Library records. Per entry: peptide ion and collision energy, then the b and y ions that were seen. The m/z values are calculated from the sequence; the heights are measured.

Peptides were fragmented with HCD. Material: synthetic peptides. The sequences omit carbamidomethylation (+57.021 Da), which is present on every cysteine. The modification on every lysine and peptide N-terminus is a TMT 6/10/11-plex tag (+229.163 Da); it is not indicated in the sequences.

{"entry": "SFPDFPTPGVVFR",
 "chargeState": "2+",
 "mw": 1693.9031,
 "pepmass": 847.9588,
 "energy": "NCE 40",
 "peak_list": [[175.119,42,"y1"],[317.202,100,"b1"],[322.187,10,"y2"],[337.703,1,"y6++"],[421.256,7,"y3"],[464.271,46,"b2"],[520.324,3,"y4"],[561.323,2,"b3"],[577.346,3,"y5"],[674.398,28,"y6"],[676.350,84,"b4"],[775.446,4,"y7"],[823.419,29,"b5"],[872.499,28,"y8"],[920.472,3,"b6"],[1019.567,79,"y9"],[1021.519,8,"b7"],[1118.572,1,"b8"],[1134.594,5,"y10"],[1175.593,4,"b9"],[1231.647,18,"y11"],[1274.662,1,"b10"],[1378.715,3,"y12"],[1520.799,2,"b12"]]}

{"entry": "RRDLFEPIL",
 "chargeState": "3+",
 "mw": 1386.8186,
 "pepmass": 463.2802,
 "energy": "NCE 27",
 "peak_list": [[132.102,29,"y1"],[329.203,4,"b3++"],[342.239,4,"y3"],[459.280,4,"b5++"],[523.801,54,"b6++"],[572.327,79,"b7++"],[628.869,100,"b8++"]]}

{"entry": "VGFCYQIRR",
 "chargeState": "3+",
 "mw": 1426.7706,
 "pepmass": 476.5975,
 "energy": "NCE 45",
 "peak_list": [[175.119,80,"y1"],[222.656,2,"y3++"],[329.239,32,"b1"],[331.220,2,"y2"],[368.217,2,"y5++"],[386.260,100,"b2"],[444.304,2,"y3"],[448.232,2,"y6++"],[533.328,49,"b3"],[550.277,5,"y8++"],[572.363,2,"y4"],[693.359,15,"b4"],[735.426,2,"y5"],[856.422,2,"b5"],[895.457,2,"y6"],[984.481,1,"b6"],[1099.547,2,"y8"]]}

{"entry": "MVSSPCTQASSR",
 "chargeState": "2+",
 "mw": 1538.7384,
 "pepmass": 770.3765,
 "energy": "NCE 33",
 "peak_list": [[175.119,37,"y1"],[262.151,9,"y2"],[349.183,7,"y3"],[361.211,100,"b1"],[420.220,10,"y4"],[453.709,5,"y8++"],[460.279,59,"b2"],[547.311,32,"b3"],[634.343,66,"b4"],[649.326,6,"y6"],[891.427,14,"b6"],[906.410,53,"y8"],[992.474,10,"b7"],[993.442,30,"y9"],[1080.474,69,"y10"],[1120.533,15,"b8"],[1179.542,52,"y11"],[1191.570,9,"b9"],[1365.634,8,"b11"]]}

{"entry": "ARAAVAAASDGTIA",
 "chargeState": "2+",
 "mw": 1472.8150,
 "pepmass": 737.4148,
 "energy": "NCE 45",
 "peak_list": [[203.139,18,"y2"],[301.207,15,"b1"],[420.766,93,"b7++"],[456.285,56,"b8++"],[457.308,15,"b2"],[499.801,24,"b9++"],[557.314,100,"b10++"],[585.825,37,"b11++"],[599.383,12,"b4"],[698.451,16,"b5"],[769.488,34,"b6"],[840.525,37,"b7"],[911.562,17,"b8"],[998.594,5,"b9"],[1113.621,43,"b10"],[1170.643,9,"b11"],[1271.691,4,"b12"]]}

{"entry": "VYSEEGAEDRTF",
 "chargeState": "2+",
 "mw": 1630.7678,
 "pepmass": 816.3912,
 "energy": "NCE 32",
 "peak_list": [[166.086,6,"y1"],[267.134,16,"y2"],[329.239,92,"b1"],[423.235,100,"y3"],[492.302,43,"b2"],[538.262,63,"y4"],[579.334,20,"b3"],[667.305,4,"y5"],[683.328,60,"b10++"],[708.377,51,"b4"],[733.852,22,"b11++"],[738.342,6,"y6"],[795.363,79,"y7"],[837.419,61,"b5"],[894.441,32,"b6"],[924.406,34,"y8"],[965.478,37,"b7"],[1053.448,15,"y9"],[1094.520,47,"b8"],[1140.480,38,"y10"],[1209.547,63,"b9"],[1303.544,94,"y11"]]}

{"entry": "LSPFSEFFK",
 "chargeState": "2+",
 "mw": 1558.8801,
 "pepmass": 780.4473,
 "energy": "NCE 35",
 "peak_list": [[343.254,89,"b1"],[376.276,39,"y1"],[430.286,100,"b2"],[523.344,29,"y2"],[565.808,4,"y7++"],[670.413,32,"y3"],[674.407,7,"b4"],[761.440,7,"b5"],[799.455,11,"y4"],[886.487,14,"y5"],[890.482,18,"b6"],[1033.556,4,"y6"],[1037.551,7,"b7"],[1130.608,32,"y7"],[1184.619,4,"b8"],[1217.640,21,"y8"]]}

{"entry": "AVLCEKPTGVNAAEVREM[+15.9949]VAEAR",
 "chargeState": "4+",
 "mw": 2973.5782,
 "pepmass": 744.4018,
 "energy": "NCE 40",
 "peak_list": [[175.119,37,"y1"],[246.156,100,"y2"],[301.207,29,"b1"],[375.199,3,"y3"],[400.276,26,"b2"],[446.236,7,"y4"],[513.360,16,"b3"],[538.779,8,"y9++"],[545.304,8,"y5"],[580.349,45,"b6++"],[628.875,2,"b7++"],[673.390,8,"b4"],[679.399,5,"b8++"],[692.340,1,"y6"],[707.910,13,"b9++"],[718.742,4,"b16+++"],[761.756,2,"b17+++"],[802.433,13,"b5"],[810.768,1,"b18+++"],[814.466,16,"b11++"],[821.382,2,"y7"],[849.984,11,"b12++"],[867.470,2,"b20+++"],[885.503,9,"b13++"],[908.455,2,"y17++"],[910.484,3,"b21+++"],[934.163,1,"b22+++"],[950.024,14,"b14++"],[999.558,3,"b15++"],[1159.691,2,"b6"],[1300.701,5,"b20++"]]}

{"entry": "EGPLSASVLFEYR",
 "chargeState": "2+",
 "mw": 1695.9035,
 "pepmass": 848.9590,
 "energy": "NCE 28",
 "peak_list": [[175.119,33,"y1"],[338.182,100,"y2"],[359.213,67,"b1"],[416.234,25,"b2"],[467.225,11,"y3"],[626.371,14,"b4"],[713.403,14,"b5"],[784.440,18,"b6"],[871.472,15,"b7"],[913.478,15,"y7"],[970.541,28,"b8"],[984.515,14,"y8"],[1071.547,20,"y9"],[1083.625,23,"b9"],[1230.693,11,"b10"],[1281.684,23,"y11"],[1338.705,39,"y12"],[1359.736,66,"b11"],[1522.799,9,"b12"]]}